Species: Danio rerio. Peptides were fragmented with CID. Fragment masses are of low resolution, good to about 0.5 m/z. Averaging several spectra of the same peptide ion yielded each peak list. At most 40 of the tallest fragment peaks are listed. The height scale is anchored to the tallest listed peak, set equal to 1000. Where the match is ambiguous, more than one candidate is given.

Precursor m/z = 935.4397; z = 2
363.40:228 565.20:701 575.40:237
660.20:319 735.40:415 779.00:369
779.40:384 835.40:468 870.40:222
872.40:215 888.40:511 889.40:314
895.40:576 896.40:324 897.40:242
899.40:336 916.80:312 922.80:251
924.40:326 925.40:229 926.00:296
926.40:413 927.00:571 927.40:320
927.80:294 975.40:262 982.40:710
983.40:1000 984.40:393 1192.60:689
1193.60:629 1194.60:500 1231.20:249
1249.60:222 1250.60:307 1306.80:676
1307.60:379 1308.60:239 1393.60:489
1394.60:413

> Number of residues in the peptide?
Residue count: 18.

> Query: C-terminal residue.
Lysine (K)

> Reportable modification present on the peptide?
Yes. On the peptide: carbamidomethylation on C11.

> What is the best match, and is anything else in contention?
* AEIYSGGPISC(cam)GIMATDK: 0.99

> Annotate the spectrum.
565.20 (y5) | 735.40 (y7) | 895.40 (y8) | 982.40 (y9) | 1192.60 (y11) | 1249.60 (y12) | 1306.80 (y13) | 1393.60 (y14) | 779.00 (y15++) | 835.40 (y16++) | 888.40 (b9) | 975.40 (b10) | 660.20 (b7-H2O) | 870.40 (b9-H2O) | 926.40 (precursor-H2O++) | 889.40 (b9 13C) | 896.40 (y8 13C) | 1193.60 (y11 13C) | 1394.60 (y14 13C)

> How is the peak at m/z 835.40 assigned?
The annotation at m/z 835.40 is y16++, which stands for the last 16 residues (IYSGGPISCGIMATDK), charge 2+.

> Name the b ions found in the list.
b9 and b10.